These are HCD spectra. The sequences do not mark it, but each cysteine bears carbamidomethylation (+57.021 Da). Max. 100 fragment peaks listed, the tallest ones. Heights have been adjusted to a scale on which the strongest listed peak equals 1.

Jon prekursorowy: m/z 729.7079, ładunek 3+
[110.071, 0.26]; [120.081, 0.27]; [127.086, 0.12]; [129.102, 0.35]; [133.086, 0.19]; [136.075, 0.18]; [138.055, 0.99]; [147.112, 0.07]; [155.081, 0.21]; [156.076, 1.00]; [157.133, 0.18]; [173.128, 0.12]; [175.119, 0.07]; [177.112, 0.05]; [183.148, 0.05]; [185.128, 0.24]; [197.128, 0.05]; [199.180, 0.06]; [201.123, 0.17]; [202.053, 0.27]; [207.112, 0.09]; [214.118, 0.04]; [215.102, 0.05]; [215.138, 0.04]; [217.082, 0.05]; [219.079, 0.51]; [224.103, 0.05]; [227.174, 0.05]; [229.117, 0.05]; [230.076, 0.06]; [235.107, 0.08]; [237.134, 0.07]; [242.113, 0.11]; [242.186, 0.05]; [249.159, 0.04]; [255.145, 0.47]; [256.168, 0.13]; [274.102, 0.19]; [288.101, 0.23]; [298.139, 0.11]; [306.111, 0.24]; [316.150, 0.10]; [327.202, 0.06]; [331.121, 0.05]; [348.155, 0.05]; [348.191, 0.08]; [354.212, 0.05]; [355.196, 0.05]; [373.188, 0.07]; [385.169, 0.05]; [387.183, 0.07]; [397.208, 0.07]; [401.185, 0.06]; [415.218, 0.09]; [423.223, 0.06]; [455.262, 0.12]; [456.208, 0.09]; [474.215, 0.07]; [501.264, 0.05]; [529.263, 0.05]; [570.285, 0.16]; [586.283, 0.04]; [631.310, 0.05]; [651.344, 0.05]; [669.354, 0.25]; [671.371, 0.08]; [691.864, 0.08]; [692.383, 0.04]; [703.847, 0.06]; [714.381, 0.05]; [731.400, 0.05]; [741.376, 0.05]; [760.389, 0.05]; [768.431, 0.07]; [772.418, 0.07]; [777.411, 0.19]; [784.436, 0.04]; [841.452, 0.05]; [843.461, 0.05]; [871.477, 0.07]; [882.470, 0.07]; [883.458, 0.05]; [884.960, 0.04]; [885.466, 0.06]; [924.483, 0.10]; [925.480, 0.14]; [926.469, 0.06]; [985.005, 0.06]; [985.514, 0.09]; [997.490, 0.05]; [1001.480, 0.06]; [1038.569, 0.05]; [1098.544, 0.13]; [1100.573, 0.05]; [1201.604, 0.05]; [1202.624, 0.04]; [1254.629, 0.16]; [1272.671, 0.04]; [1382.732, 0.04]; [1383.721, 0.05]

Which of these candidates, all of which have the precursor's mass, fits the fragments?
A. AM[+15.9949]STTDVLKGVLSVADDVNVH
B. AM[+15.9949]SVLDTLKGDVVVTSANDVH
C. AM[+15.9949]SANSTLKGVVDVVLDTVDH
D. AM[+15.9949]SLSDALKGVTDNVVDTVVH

AM[+15.9949]SLSDALKGVTDNVVDTVVH, candidate D. Matches (b and y ions) = 5 for A, 5 for B, 4 for C and 18 for D.

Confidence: near certain
Peak labels: {"y(1)": 156.076, "y(2)": 255.145, "y(3)": 354.212, "y(4)": 455.262, "y(5)": 570.285, "y(6)": 669.354, "y(7)": 768.431, "y(8)": 882.470, "y(9)": 997.490, "y(10)": 1098.544, "y(12)": 1254.629, "y(13)": 1382.732, "y(13)++": 691.864, "y(16)++": 841.452, "y(17)++": 884.960, "y(19)++": 985.005, "b(2)": 219.079, "b(3)": 306.111, "y(2)-H2O": 237.134, "y(6)-H2O": 651.344, "b(2)-CH4SO": 155.081, "b(3)-CH4SO": 242.113, "b(3)-H2O": 288.101, "b(4)-CH4SO": 355.196, "b(4)-H2O": 401.185, "b(8)-CH4SO": 741.376, "internal-SDA": 274.102, "internal-LSD-H2O": 298.139, "internal-LSD": 316.150, "internal-M[+15.9949]SL": 348.155, "internal-VVDT": 415.218, "immonium H": 110.071, "y(17)++ M+1": 885.466, "y(19)++ M+1": 985.514}